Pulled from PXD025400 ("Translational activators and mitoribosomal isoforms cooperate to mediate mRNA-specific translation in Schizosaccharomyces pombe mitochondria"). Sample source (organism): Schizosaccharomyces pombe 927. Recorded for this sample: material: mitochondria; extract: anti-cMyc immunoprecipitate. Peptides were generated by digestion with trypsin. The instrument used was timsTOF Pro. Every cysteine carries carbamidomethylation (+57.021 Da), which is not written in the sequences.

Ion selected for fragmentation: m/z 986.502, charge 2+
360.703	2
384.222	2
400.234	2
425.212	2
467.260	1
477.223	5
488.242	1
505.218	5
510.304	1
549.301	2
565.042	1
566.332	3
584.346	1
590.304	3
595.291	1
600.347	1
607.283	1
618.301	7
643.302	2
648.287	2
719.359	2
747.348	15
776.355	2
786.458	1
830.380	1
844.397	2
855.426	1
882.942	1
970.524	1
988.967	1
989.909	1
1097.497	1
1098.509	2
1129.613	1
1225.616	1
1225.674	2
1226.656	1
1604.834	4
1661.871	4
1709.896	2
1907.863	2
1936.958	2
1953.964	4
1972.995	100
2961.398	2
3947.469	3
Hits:
1. YFGHLEPSAEQLSLGAPR, probability 99%
Calculated monoisotopic mass: 1970.9850 Da | Taxon: Schizosaccharomyces pombe | Observed mass: 1970.989 Da
Peak assignments: 400.234 [y4]; 477.223 [a4]; 505.218 [b4]; 590.304 [a5]; 600.347 [y6]; 618.301 [b5]; 747.348 [b6]; 844.397 [b7]; 970.524 [y9]; 1225.674 [y12]; 1604.834 [y15]; 1661.871 [y16]